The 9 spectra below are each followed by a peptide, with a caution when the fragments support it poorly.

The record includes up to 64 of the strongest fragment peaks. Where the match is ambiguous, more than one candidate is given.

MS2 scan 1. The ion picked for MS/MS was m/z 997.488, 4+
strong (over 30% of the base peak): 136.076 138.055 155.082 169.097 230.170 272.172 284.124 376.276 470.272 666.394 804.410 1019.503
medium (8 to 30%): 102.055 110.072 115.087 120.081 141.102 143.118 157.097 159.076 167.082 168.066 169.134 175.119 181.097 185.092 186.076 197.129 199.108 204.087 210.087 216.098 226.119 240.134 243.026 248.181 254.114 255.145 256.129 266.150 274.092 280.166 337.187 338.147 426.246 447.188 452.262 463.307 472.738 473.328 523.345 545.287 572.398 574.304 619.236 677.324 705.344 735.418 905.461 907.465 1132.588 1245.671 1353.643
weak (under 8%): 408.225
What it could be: unidentified

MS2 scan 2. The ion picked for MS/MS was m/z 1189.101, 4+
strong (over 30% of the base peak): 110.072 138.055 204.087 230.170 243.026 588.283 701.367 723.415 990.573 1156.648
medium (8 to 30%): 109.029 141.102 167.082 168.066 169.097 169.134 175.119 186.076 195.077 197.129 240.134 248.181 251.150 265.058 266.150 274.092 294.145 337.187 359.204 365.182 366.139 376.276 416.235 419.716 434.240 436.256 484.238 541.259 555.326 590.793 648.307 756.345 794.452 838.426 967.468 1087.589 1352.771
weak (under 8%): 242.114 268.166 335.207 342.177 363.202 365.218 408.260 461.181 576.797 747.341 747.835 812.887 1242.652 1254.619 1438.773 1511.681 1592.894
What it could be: none found

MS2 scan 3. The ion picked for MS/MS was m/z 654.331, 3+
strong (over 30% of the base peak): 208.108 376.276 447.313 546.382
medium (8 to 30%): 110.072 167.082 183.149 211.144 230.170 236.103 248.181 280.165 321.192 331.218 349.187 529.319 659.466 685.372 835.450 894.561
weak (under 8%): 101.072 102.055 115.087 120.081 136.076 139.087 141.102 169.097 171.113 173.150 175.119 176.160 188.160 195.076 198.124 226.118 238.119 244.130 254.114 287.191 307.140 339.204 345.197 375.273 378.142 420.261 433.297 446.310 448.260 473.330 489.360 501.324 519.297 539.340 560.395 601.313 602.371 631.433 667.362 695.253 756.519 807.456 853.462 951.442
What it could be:
#1 (+229.16)-TPTSS(+79.97)PASS(+79.97)PLVAK(+229.16)	60%
#2 (+229.16)-TPTSS(+79.97)PAS(+79.97)SPLVAK(+229.16)	20%
#3 (+229.16)-TPTS(+79.97)SPASS(+79.97)PLVAK(+229.16)	10%
The fragments leave the site open.
What each peak is under the best match: 376.276 (y1); 447.313 (y2); 546.382 (y3); 659.466 (y4); 756.519 (y5); 331.218 (b1); 529.319 (b3); 951.442 (b7); 685.372 (b5-H3PO4); 853.462 (b7-H3PO4); 501.324 (a3); 141.102 (int(PA-CO)); 169.097 (int(PA)); 171.113 (int(VA)); 183.149 (int(PL-CO)); 211.144 (int(PL)); 378.142 (int(S(+79.97)PL)); 230.170 (whole tag)

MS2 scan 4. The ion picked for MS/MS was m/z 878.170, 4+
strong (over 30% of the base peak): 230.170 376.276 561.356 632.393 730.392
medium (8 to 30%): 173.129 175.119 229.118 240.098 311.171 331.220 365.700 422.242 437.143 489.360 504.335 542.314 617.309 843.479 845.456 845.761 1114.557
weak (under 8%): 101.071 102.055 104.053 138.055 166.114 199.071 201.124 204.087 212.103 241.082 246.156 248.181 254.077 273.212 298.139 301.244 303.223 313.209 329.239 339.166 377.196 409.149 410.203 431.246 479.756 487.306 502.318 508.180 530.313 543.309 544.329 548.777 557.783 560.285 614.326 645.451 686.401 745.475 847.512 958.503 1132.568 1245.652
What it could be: unassigned

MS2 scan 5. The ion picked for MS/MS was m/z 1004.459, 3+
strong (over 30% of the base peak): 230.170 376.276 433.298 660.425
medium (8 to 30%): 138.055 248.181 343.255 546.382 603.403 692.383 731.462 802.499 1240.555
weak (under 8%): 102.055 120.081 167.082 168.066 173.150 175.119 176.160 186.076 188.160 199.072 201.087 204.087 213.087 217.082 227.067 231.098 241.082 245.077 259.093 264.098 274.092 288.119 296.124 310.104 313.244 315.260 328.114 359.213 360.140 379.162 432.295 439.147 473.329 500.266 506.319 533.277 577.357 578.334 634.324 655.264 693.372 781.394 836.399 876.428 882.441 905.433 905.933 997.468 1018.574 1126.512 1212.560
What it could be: none found

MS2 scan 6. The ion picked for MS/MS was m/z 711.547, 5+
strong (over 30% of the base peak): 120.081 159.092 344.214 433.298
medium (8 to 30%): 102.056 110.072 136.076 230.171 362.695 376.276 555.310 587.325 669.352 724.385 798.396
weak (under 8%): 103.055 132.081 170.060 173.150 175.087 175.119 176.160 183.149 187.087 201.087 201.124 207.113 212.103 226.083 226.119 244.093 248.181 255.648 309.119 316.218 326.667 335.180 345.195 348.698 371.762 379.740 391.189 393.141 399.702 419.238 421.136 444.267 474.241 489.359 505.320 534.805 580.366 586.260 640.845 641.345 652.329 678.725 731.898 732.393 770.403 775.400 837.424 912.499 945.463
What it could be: unidentified

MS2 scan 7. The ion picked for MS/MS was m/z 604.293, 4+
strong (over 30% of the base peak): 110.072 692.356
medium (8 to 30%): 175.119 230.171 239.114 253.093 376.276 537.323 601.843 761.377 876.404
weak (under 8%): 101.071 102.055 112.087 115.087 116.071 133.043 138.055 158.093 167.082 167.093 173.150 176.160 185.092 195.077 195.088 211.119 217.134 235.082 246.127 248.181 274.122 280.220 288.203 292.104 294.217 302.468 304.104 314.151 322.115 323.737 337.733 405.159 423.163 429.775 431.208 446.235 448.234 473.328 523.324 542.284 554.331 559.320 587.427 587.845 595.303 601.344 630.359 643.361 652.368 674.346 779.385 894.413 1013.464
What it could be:
#1 (+229.16)-K(+229.16)SPSSQETHDS(+79.97)PFC(+57.02)LR	98%
What each peak is: 175.119 (y1); 288.203 (y2); 448.234 (y3); 595.303 (y4); 692.356 (y5); 587.427 (b1); 294.217 (b1++); 337.733 (b2++); 429.775 (b4++); 537.323 (b6++); 601.843 (b7++); 652.368 (b8++); 158.093 (y1-NH3); 431.208 (y3-NH3); 761.377 (y6-H3PO4); 876.404 (y7-H3PO4); 1013.464 (y8-H3PO4); 643.361 (b8-H2O++); 167.082 (int(SP-H2O)); 185.092 (int(SP)); 211.119 (int(TH-CO)); 239.114 (int(TH)); 246.127 (int(C(+57.02)L-CO)); 253.093 (int(HD)); 274.122 (int(C(+57.02)L)); 405.159 (int(PFC(+57.02))); 101.071 (Q immonium); 102.055 (E immonium); 110.072 (H immonium); 112.087 (R-NH3 immonium); 133.043 (C(cam) immonium); 230.171 (whole tag)

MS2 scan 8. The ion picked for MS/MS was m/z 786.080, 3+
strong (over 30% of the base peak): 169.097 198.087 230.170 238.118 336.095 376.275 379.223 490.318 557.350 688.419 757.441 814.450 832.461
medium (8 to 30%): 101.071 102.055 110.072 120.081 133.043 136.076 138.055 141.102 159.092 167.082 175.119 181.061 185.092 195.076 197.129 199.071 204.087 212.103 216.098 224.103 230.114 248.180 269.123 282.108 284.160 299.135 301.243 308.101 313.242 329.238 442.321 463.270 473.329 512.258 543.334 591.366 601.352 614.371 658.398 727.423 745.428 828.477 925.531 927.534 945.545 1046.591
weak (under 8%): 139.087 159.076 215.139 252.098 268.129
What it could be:
#1 (+229.16)-VLDTSSLTQSAPAS(+79.97)PTNK(+229.16) with an M+1 precursor	99%
What each peak is: 376.275 (y1); 490.318 (y2); 591.366 (y3); 688.419 (y4); 512.258 (y7++); 329.238 (b1); 442.321 (b2); 557.350 (b3); 658.398 (b4); 745.428 (b5); 832.461 (b6); 945.545 (b7); 1046.591 (b8); 757.441 (y5-H3PO4); 379.223 (y5-H3PO4++); 828.477 (y6-H3PO4); 925.531 (y7-H3PO4); 463.270 (y7-H3PO4++); 727.423 (b5-H2O); 814.450 (b6-H2O); 927.534 (b7-H2O); 301.243 (a1); 141.102 (int(AP-CO)); 159.076 (int(SA)); 169.097 (int(AP)); 197.129 (int(LT-H2O)); 198.087 (int(QS-H2O)); 212.103 (int(TQ-H2O)); 215.139 (int(LT)); 216.098 (int(QS)); 230.114 (int(TQ)); 336.095 (int(PAS(+79.97))); 101.071 (Q immonium); 230.170 (whole tag)

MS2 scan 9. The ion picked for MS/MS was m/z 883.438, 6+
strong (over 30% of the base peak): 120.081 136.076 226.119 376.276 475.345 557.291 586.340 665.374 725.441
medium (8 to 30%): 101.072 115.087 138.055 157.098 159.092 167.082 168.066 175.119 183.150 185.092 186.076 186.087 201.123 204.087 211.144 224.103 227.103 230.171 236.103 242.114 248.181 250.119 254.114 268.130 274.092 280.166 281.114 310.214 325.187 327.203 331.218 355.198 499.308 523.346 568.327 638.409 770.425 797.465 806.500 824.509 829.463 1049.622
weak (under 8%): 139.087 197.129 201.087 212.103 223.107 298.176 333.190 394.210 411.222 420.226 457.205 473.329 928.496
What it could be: none found

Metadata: The biological source of the sample is Homo sapiens. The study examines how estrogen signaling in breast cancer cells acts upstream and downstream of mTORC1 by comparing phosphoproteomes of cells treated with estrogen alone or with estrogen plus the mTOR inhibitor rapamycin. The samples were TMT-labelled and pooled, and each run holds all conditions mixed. Instrument | Q Exactive.